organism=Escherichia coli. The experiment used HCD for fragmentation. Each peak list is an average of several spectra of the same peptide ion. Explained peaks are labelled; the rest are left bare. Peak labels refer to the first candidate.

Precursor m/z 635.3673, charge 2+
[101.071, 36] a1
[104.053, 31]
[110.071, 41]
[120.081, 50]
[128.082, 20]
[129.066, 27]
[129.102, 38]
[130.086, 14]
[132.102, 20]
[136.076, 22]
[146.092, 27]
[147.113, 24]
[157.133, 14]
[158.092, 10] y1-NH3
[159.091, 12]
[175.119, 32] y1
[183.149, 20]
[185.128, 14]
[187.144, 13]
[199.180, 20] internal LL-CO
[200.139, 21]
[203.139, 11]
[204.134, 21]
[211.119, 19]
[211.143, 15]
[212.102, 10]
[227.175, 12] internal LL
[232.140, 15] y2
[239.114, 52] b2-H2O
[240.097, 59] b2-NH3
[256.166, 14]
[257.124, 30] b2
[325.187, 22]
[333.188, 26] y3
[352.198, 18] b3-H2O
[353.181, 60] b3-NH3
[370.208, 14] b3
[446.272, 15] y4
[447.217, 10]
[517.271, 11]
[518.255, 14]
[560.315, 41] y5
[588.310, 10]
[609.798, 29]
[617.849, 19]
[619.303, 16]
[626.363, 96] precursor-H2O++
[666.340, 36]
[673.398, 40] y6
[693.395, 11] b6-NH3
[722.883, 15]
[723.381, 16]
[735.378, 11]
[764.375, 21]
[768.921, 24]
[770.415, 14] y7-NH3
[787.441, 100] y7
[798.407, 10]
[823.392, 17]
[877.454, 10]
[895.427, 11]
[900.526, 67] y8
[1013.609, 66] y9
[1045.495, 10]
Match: QQLLNLNITGR
Certainty: 99%
Monoisotopic mass: 1268.7201 Da; Intensity explained: 51%; Source protein: Uncharacterized protein GfcC (gfcC, P75883); Taxon: Escherichia coli; Stretches of unproven order: none